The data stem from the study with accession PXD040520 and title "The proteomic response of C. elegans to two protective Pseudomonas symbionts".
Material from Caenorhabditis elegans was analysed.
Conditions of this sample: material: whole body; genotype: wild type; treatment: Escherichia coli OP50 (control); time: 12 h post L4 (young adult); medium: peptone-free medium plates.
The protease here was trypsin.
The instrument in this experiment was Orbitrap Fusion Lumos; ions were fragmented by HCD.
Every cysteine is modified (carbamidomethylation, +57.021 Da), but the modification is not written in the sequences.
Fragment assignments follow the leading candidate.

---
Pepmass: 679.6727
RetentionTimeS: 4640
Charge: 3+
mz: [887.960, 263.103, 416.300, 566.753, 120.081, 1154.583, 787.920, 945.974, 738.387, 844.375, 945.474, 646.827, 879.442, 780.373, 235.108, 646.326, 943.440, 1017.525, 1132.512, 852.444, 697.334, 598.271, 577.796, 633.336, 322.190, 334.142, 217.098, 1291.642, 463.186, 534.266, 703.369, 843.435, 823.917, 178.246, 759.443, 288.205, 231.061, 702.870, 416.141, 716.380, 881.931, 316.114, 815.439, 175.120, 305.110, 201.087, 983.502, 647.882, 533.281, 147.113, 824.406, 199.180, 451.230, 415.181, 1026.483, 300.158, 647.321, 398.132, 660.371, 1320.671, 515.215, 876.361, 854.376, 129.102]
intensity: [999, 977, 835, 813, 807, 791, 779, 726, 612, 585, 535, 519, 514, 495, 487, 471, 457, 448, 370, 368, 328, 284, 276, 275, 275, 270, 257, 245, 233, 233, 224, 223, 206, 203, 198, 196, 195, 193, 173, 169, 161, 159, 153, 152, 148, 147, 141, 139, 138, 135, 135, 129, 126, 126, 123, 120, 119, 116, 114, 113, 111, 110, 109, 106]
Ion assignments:
147.11,y1 +K
416.30,y3 +LR
660.37,y5 +ED
759.44,y6 +V
1017.53,y8 +EE
1154.58,y9 +H
577.80,y9^2
1291.64,y10 +H
646.33,y10^2
702.87,y11^2 +L
738.39,y12^2 +A
787.92,y13^2 +V
852.44,y14^2 +E
887.96,y15^2 +A
945.47,y16^2 +D
263.10,b2 +FD
334.14,b3 +A
463.19,b4 +E
129.10,y1-H2O
843.44,y14-H2O^2
879.44,y15-NH3^2
235.11,a2
201.09,internal AE
300.16,internal AEV
316.11,internal DAE
322.19,internal ALH
415.18,internal DAEV
120.08,F immonium
646.83,y10^2 13C
703.37,y11^2 13C
945.97,y16^2 13C
Ranked matches:
#1 FDAEVALHHEEVEDLRK 99%
PTMs: none
Elemental formula: C89H137N25O30
Theoretical neutral mass: 2035.9963 Da
Precursor mass error: -0.0 ppm
Bond coverage: 13 of 16
Protein match: Paramyosin (unc-15, P10567)
Residues: 302-318